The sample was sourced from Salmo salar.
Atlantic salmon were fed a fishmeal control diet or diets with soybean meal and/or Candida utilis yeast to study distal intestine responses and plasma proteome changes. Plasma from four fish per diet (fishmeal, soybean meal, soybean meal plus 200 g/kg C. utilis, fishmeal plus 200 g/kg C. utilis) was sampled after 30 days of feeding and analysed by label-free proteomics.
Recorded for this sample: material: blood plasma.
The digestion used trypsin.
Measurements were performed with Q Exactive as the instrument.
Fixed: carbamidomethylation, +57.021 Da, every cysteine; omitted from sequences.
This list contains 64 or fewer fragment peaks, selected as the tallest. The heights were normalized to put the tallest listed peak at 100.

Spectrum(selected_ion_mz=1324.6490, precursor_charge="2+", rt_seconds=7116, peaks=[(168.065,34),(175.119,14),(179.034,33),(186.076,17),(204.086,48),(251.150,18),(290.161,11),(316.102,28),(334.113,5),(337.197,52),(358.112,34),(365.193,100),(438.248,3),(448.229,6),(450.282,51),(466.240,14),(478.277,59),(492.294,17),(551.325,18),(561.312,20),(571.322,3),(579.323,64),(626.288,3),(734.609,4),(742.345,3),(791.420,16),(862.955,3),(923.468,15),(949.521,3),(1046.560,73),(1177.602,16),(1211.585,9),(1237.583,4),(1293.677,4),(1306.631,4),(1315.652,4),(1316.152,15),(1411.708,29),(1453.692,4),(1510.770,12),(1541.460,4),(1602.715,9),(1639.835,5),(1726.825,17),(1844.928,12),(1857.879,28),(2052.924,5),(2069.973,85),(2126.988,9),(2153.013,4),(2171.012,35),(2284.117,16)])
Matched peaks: 175.119: y1 +R, 492.294: y4 +FVA, 949.521: y9, 1046.560: y10 +P, 1177.602: y11 +M, 1411.708: y13 +SF, 1510.770: y14 +V, 1639.835: y15 +E, 1726.825: y16 +S, 2069.973: y19 +PDM, 2171.012: y20 +T, 2284.117: y21 +I, 365.193: b4, 478.277: b5 +I, 579.323: b6 +T, 791.420: b8 +PD, 1237.583: b12, 1602.715: b15 +SFM, 1857.879: b18 +PSA, 2052.924: y19-NH3, 2153.013: y20-H2O, 561.312: b6-H2O, 1306.631: b13-H2O, 1453.692: b14-H2O, 337.197: a4, 450.282: a5, 551.325: a6, 1315.652: precursor-H2O(2+), 1316.152: precursor-NH3(2+), 251.150: int LH
Top candidate: GGLHITPDMSEVSFMPSAGIEFVAR
Estimated confidence: 0.99
Mods: none; Calculated mass: 2647.2774 Da; Precursor error: +2.3 ppm; Explained intensity: 72%; Backbone bonds with an ion: 14 of 24; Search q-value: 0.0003; Neutral mass: 2647.283 Da; Order not shown by the fragments: G1-H4, P7-D8, S13-F14, S17-A18, G19-E21, F22-A24